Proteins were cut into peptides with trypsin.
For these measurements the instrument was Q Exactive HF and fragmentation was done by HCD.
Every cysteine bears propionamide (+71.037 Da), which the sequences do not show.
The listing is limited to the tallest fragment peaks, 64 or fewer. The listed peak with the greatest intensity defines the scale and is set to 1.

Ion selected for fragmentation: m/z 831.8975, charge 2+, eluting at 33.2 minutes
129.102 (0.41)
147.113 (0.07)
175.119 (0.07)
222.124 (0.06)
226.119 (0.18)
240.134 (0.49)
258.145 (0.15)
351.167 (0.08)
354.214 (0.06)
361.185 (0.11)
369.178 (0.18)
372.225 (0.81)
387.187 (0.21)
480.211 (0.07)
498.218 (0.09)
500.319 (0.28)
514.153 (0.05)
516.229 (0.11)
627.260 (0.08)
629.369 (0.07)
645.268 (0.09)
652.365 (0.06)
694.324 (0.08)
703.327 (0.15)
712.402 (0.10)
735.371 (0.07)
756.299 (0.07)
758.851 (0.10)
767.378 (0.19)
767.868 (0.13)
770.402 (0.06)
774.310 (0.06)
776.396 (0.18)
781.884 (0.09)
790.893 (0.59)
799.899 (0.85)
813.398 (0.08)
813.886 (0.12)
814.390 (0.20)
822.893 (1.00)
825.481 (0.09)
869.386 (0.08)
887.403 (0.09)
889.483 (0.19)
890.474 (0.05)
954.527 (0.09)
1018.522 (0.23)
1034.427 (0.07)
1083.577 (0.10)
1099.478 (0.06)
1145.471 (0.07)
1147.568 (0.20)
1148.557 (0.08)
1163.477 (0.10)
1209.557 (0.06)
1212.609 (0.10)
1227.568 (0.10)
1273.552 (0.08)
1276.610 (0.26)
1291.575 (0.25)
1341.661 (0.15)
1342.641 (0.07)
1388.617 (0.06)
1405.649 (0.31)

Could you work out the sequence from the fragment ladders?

Since the precursor at m/z 831.8975 has charge 2+, its neutral mass is 1661.780 Da.

Stepping through the y ions from the C-terminus, beginning from water plus a proton (19.018):
y1 147.113: +128.095 = K
y3 372.225: +225.112 = a gap (could be P + Q, in either order)
y4 500.319: +128.094 = K
y5 629.369: +129.050 = E
y6 776.396: +147.027 = M(+15.99)
y7 889.483: +113.087 = L/I
y8 1018.522: +129.039 = E
y9 1147.568: +129.046 = E
y10 1276.610: +129.042 = E
y11 1405.649: +129.039 = E
Gap from the last y ion to MH+: 257.14 = a gap (could be E + K, or R + T, in either order)

b series, N-terminal end first, starting from the mass of a proton (1.007):
b2 258.145: +257.138 = a gap (could be E + K, or R + T, in either order)
b3 387.187: +129.042 = E
b4 516.229: +129.042 = E
b5 645.268: +129.039 = E
b6 774.310: +129.042 = E
b7 887.403: +113.093 = L/I
b8 1034.427: +147.024 = M(+15.99)
b9 1163.477: +129.050 = E
b10 1291.575: +128.098 = K
b11 1388.617: +97.042 = P
From the last b ion up to MH+ less water: 256.16 = a gap (could be K + Q, in either order)

From b 1388.617, y 147.113 and the neutral mass: 128.07 = Q

Combined: <gap 257.138>EEEELM(ox)EKPQK. These steps give only the mass of each gap. Each L may be isoleucine.

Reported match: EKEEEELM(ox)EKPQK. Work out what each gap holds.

- EK: calculated 257.138, observed 257.138
Total: 1661.782 Da calculated, 1661.780 Da from the precursor.

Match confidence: firm, 99%
Identified fragments:
129.102,y1-H2O
147.113,y1
226.119,internal PQ
240.134,b2-H2O
258.145,b2
354.214,y3-H2O
369.178,b3-H2O
372.225,y3
387.187,b3
498.218,b4-H2O
500.319,y4
516.229,b4
627.260,b5-H2O
629.369,y5
645.268,b5
694.324,y11-H2O++
703.327,y11++
712.402,y6-CH4SO
756.299,b6-H2O
758.851,b12++
767.378,y12++
774.310,b6
776.396,y6
799.899,p-CH4SO++
822.893,p-H2O++
825.481,y7-CH4SO
869.386,b7-H2O
887.403,b7
889.483,y7
954.527,y8-CH4SO
1018.522,y8
1034.427,b8
1099.478,b9-CH4SO
1145.471,b9-H2O
1147.568,y9
1163.477,b9
1212.609,y10-CH4SO
1227.568,b10-CH4SO
1273.552,b10-H2O
1276.610,y10
1291.575,b10
1341.661,y11-CH4SO
1388.617,b11
1405.649,y11